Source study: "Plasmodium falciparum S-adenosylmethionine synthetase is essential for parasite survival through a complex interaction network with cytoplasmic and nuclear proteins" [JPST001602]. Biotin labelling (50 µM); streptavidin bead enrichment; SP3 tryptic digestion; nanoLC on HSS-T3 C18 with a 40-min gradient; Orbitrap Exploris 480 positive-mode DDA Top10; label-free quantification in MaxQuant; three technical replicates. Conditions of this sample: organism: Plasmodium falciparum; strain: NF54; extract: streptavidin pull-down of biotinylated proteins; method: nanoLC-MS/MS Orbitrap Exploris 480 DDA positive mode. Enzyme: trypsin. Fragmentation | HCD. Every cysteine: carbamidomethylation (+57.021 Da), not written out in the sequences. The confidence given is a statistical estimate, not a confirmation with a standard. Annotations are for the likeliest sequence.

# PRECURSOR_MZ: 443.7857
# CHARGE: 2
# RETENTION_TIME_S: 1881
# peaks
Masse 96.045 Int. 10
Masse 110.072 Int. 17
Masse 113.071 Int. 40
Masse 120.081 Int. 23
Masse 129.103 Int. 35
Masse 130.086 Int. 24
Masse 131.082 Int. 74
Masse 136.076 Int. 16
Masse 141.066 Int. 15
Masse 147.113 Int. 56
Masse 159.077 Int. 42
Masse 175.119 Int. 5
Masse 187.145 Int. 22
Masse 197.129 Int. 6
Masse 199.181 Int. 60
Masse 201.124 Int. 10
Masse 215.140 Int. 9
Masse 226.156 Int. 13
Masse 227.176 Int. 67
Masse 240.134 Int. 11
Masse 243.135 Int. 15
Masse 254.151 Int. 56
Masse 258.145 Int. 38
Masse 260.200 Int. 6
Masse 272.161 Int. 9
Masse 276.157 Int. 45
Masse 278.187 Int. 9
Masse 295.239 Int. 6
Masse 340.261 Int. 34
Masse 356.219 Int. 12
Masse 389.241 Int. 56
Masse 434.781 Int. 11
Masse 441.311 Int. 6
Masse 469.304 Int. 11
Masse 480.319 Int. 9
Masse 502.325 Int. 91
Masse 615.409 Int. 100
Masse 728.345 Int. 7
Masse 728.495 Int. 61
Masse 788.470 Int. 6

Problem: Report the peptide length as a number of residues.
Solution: 8 residues.

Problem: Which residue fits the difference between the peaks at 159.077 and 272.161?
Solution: Difference 113.084, in line with leucine or isoleucine (L/I) (residue mass 113.084).

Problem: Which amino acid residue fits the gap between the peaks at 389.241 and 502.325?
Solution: The peaks are 113.084 apart, matching leucine or isoleucine (L/I) with residue mass 113.084.

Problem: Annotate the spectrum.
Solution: 147.113 is y1; 276.157 is y2; 389.241 is y3; 502.325 is y4; 615.409 is y5; 728.495 is y6; 159.077 is b2; 272.161 is b3; 129.103 is y1-H2O; 130.086 is y1-NH3; 258.145 is y2-H2O; 141.066 is b2-H2O; 254.151 is b3-H2O; 480.319 is b5-H2O; 131.082 is a2; 434.781 is precursor-H2O++; 187.145 is int. TL-CO; 197.129 is int. TL-H2O; 199.181 is int. LL-CO; 215.140 is int. TL; 227.176 is int. LL; 243.135 is int. LE; 340.261 is int. LLL; 356.219 is int. LLE; 441.311 is int. TLLL; 469.304 is int. LLLE

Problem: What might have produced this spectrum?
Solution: GTLLLLEK (prob. 0.99)

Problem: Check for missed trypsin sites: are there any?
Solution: No, none.